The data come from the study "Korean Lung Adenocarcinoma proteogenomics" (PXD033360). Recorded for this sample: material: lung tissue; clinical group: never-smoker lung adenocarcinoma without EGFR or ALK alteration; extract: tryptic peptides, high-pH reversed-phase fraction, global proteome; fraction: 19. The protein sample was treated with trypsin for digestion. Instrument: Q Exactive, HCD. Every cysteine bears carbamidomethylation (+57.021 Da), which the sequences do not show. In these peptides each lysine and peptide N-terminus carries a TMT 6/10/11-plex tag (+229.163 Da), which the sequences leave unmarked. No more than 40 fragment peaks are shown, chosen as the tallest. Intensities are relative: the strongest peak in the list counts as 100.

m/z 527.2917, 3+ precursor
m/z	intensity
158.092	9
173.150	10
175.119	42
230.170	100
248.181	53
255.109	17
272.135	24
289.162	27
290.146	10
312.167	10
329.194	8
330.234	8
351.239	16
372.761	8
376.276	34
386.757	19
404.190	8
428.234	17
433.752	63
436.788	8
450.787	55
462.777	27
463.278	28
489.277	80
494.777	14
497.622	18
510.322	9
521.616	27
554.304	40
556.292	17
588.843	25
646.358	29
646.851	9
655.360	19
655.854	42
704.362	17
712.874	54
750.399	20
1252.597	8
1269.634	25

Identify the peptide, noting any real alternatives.
NKAQFEDRN (95%)

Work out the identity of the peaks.
230.17 [cleaved tag], 272.14 [y2-NH3], 289.16 [y2], 351.24 [b2²⁺], 386.76 [b3²⁺], 404.19 [y3], 450.79 [b4²⁺], 521.62 [precursor-NH3³⁺], 588.84 [b6²⁺], 646.36 [b7²⁺]

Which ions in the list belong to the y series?
y2 and y3.